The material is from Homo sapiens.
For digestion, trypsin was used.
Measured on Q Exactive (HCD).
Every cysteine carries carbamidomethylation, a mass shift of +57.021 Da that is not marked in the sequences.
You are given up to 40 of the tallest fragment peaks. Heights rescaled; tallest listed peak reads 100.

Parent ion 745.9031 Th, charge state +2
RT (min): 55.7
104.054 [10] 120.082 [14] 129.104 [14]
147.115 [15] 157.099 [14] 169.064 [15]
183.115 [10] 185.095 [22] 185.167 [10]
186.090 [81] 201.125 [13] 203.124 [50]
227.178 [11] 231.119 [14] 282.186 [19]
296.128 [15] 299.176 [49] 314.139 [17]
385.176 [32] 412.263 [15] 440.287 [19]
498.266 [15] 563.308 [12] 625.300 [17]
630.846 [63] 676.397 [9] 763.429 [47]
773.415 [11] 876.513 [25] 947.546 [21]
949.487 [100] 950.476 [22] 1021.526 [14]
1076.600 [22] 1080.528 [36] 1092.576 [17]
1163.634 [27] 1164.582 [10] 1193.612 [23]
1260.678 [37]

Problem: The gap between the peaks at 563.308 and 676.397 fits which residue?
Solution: A residue mass of 113.084, that of leucine or isoleucine (L/I), matches the observed gap of 113.089.

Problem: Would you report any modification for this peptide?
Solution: No, nothing to report.

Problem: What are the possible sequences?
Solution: MVPSEAISLSETVK
Conf.: firm, 99%

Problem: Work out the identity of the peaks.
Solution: {"104.05": "immonium M", "129.10": "y1-H2O", "147.12": "y1", "203.12": "a2", "231.12": "b2", "296.13": "internal PSE-H2O", "314.14": "internal PSE", "385.18": "internal PSEA", "563.31": "y5", "630.85": "y12++", "676.40": "y6", "763.43": "y7", "876.51": "y8", "947.55": "y9", "1076.60": "y10", "1163.63": "y11", "1260.68": "y12"}

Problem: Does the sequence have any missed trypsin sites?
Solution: Zero missed sites.